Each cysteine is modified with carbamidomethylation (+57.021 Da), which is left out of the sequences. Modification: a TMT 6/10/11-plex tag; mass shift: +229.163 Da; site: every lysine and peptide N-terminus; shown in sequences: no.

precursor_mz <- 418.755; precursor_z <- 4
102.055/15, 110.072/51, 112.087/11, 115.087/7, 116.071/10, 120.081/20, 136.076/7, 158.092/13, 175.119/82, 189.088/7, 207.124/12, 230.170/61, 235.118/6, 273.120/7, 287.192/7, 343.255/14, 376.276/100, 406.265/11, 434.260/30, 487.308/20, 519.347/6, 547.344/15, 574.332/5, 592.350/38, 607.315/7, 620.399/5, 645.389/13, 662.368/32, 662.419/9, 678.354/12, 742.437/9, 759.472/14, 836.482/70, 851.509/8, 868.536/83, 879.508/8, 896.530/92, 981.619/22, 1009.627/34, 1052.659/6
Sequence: LYRPHLASEK
Chance of being right: 0.99
Modifications: only the fixed ones
Calculated mass: 1670.9874 Da
Bonds covered: 6 of 9
Species: Homo sapiens
Precursor neutral mass: 1670.991 Da
Order not shown by the fragments: Y2-R3, L6-A7, S8-E9
Fragment assignments: 102.055 (E immonium), 110.072 (H immonium), 112.087 (R-NH3 immonium), 136.076 (Y immonium), 207.124 (internal-PH-CO), 230.170 (cleaved tag), 235.118 (internal-PH), 343.255 (b1), 376.276 (y1), 487.308 (y2-H2O), 592.350 (y3), 645.389 (b3-NH3), 662.419 (b3), 759.472 (b4), 868.536 (a5), 879.508 (b5-NH3), 896.530 (b5)

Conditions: Taxon: Homo sapiens. The sample: material: lysate mix of HEK293, K-562, HepG2 cells and placenta; method: kinobeads pull-down, TMT labelled. Digestion enzyme: trypsin.